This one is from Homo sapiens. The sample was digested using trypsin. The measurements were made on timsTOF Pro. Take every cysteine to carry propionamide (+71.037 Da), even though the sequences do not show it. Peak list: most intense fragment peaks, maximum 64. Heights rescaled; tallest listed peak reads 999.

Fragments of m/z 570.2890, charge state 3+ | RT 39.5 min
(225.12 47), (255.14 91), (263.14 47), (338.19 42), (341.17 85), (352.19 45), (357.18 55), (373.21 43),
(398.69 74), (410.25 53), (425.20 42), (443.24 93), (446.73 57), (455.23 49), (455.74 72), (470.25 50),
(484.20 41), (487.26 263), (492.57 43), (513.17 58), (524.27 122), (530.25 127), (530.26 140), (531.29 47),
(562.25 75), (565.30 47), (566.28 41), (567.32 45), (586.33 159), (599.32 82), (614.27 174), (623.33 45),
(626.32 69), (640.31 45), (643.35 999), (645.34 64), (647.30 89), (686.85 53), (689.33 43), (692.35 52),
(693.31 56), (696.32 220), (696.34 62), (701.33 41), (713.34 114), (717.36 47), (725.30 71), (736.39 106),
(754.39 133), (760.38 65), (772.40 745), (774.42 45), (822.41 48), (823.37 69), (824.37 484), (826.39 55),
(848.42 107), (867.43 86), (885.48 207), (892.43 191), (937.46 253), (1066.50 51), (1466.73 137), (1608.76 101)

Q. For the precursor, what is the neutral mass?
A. The expression (m/z − 1.00728) × 3 evaluates to 1707.845 Da.

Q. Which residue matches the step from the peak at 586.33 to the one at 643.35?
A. Here the gap is 57.02, a match for glycine (G) with its residue mass of 57.02.

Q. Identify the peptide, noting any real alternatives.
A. VCHLGDQLEGVNTPR
Confidence: almost certain, 99%

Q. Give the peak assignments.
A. 255.14 y2-NH3, 357.18 internal DQL, 373.21 y3, 443.24 y8++, 487.26 y4, 524.27 b4, 586.33 y5, 626.32 y6-NH3, 643.35 y6, 696.32 b6, 754.39 y7-H2O, 772.40 y7, 824.37 b7, 885.48 y8, 937.46 b8, 1066.50 b9

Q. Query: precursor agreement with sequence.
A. With a calculated m/z of 570.2860, the error comes to +5.2 ppm.

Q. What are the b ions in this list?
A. b4, b6, b7, b8 and b9.

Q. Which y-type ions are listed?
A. y3, y4, y5, y6, y7 and y8.

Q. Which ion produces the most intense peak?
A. m/z 643.35 represents y6, namely the last 6 residues (GVNTPR), charge 1+.